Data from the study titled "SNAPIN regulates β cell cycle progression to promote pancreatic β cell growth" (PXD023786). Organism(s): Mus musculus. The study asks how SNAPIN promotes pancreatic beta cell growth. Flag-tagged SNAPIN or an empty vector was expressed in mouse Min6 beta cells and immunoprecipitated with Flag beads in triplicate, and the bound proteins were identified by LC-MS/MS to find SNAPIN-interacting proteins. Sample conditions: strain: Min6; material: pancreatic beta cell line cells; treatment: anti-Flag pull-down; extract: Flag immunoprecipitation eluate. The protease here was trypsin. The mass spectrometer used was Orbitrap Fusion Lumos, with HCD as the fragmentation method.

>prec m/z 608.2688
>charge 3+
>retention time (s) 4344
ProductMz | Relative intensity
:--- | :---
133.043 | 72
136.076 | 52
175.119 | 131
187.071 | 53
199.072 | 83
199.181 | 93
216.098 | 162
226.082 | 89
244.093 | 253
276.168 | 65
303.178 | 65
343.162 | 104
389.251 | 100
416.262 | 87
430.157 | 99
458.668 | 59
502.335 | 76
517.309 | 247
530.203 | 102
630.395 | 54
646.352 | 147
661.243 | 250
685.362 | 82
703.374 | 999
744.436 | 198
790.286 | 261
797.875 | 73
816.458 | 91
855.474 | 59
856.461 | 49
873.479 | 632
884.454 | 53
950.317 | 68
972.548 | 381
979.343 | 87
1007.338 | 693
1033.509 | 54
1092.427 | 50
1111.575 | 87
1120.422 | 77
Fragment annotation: b8 (1007.338), y7 (873.479), b6 (790.286), b5 (661.243), y1 (175.119), y6 (816.458), a8 (979.343), Imm-C(cam) (133.043), b7 (950.317), y2 (303.178), y7-H2O (855.474), y8 (1033.509)
Candidate peptides:
  HFEC(+57.02)SEC(+57.02)GKTFHQR (90%)
Modified residues: carbamidomethylation on C4 and carbamidomethylation on C7
Calculated monoisotopic mass: 1821.7675 Da
Mass error: +9.3 ppm
Share of listed intensity explained: 38%
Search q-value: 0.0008
Order not shown by the fragments: H1-S5, K9-H12